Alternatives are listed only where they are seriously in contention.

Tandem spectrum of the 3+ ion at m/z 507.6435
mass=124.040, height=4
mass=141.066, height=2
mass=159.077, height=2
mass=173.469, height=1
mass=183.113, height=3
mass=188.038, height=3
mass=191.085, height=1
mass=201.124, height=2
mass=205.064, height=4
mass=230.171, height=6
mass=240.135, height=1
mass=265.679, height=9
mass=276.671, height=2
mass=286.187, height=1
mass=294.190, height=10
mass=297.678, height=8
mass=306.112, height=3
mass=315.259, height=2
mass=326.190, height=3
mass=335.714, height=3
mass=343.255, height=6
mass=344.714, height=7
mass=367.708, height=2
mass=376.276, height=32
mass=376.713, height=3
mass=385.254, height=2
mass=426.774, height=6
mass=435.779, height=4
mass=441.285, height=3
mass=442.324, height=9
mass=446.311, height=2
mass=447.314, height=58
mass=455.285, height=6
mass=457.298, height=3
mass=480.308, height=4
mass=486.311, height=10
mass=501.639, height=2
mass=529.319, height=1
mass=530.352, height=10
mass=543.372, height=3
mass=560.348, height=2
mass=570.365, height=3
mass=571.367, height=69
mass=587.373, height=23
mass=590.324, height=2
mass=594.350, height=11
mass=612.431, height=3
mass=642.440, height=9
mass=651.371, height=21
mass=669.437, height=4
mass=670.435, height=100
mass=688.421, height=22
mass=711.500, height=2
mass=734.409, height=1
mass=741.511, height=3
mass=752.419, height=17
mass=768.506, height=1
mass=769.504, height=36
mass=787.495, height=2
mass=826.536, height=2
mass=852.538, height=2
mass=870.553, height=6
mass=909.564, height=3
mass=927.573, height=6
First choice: (+229.16)-LVEVVTGM(+15.99)AK(+229.16)
Est. probability: 99%
Other possibilities: -
Elemental formula: C62[13C]8H123N13[15N]2O19S
Precursor mass error: +2.4 ppm
Explained intensity: 88%
Bond coverage: 9 of 9
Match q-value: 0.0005
Protein match: Calcium-transporting ATPase (CHLRE_12g505350v5, A0A2K3D2Z5)
Residues: 528-537
Taxon: Chlamydomonas reinhardtii
Ions assigned:
mass=124.040, height=4 = unassigned
mass=141.066, height=2 = internal TG-H2O
mass=159.077, height=2 = internal TG
mass=173.469, height=1 = unassigned
mass=183.113, height=3 = internal VT-H2O
mass=188.038, height=3 = unassigned
mass=191.085, height=1 = unassigned
mass=201.124, height=2 = internal VT
mass=205.064, height=4 = internal GM(+15.99)
mass=230.171, height=6 = whole tag
mass=240.135, height=1 = unassigned
mass=265.679, height=9 = y3-CH4SO^2
mass=276.671, height=2 = unassigned
mass=286.187, height=1 = unassigned
mass=294.190, height=10 = y4-CH4SO^2
mass=297.678, height=8 = y3^2
mass=306.112, height=3 = internal TGM(+15.99)
mass=315.259, height=2 = a1
mass=326.190, height=3 = y4^2
mass=335.714, height=3 = unassigned
mass=343.255, height=6 = b1
mass=344.714, height=7 = y5-CH4SO^2
mass=367.708, height=2 = y5-H2O^2
mass=376.276, height=32 = y1
mass=376.713, height=3 = y5^2
mass=385.254, height=2 = unassigned
mass=426.774, height=6 = unassigned
mass=435.779, height=4 = unassigned
mass=441.285, height=3 = unassigned
mass=442.324, height=9 = b2
mass=446.311, height=2 = unassigned
mass=447.314, height=58 = y2
mass=455.285, height=6 = unassigned
mass=457.298, height=3 = unassigned
mass=480.308, height=4 = unassigned
mass=486.311, height=10 = precursor-CH4SO^3
mass=501.639, height=2 = precursor-H2O^3
mass=529.319, height=1 = unassigned
mass=530.352, height=10 = y3-CH4SO
mass=543.372, height=3 = a3
mass=560.348, height=2 = unassigned
mass=570.365, height=3 = unassigned
mass=571.367, height=69 = b3
mass=587.373, height=23 = y4-CH4SO
mass=590.324, height=2 = unassigned
mass=594.350, height=11 = y3
mass=612.431, height=3 = unassigned
mass=642.440, height=9 = a4
mass=651.371, height=21 = y4
mass=669.437, height=4 = unassigned
mass=670.435, height=100 = b4
mass=688.421, height=22 = y5-CH4SO
mass=711.500, height=2 = unassigned
mass=734.409, height=1 = y5-H2O
mass=741.511, height=3 = a5
mass=752.419, height=17 = y5
mass=768.506, height=1 = unassigned
mass=769.504, height=36 = b5
mass=787.495, height=2 = y6-CH4SO
mass=826.536, height=2 = unassigned
mass=852.538, height=2 = b6-H2O
mass=870.553, height=6 = b6
mass=909.564, height=3 = b7-H2O
mass=927.573, height=6 = b7

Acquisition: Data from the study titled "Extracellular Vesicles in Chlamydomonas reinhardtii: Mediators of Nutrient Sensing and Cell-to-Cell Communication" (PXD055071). Sample from Chlamydomonas reinhardtii. enzyme=trypsin. MS instrument: Orbitrap Fusion | fragmentation: HCD.